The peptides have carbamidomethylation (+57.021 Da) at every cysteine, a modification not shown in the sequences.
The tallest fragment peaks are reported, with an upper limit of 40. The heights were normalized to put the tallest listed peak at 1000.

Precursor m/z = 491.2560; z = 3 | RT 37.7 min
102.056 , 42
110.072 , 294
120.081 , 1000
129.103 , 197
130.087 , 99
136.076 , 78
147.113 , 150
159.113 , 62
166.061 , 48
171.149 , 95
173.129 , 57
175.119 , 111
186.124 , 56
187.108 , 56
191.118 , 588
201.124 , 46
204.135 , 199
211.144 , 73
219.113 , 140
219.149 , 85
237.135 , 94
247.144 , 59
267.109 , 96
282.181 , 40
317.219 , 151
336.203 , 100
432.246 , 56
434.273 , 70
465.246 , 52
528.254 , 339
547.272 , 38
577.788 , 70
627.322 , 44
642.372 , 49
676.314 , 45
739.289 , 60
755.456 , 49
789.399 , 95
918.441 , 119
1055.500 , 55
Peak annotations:
- 120.081: immonium F
- 191.118: a2
- 528.254: y9^2+
- 110.072: immonium H
- 204.135: y2
- 129.103: y1-H2O
- 317.219: y3
- 147.113: y1
- 219.113: b2
- 918.441: y8
- 336.203: internal VVH
- 130.087: y1-NH3
- 267.109: internal HE
- 789.399: y7
- 237.135: internal VH
- 219.149: internal FV-CO
- 577.788: y10^2+
- 159.113: y3^2+
- 247.144: internal FV
- 187.108: y2-NH3
- 432.246: y4
- 186.124: y2-H2O
- 1055.500: y9
- 465.246: internal VVHE
- 676.314: y6
- 627.322: y11^2+
- 102.056: immonium E
- 547.272: y5
Candidate: AFVVHELEDDLGK
Chance of being right: 99%
Modifications: none | Chemical formula: C66H102N16O22 | Cleavages seen: 11 of 12 | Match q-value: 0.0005

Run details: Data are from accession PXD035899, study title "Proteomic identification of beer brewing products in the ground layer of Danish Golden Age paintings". Palaeoproteomic analysis of the ground layer of canvas paintings from the Danish Golden Age, to identify the protein-based materials used. Samples from ten paintings were digested and measured by LC-MS/MS alongside laboratory blanks, and the data were also processed with a metabolomics workflow. Conditions of this sample: material: painting ground layer (canvas). The sample was digested using trypsin. Run on Q Exactive HF, fragmented with HCD.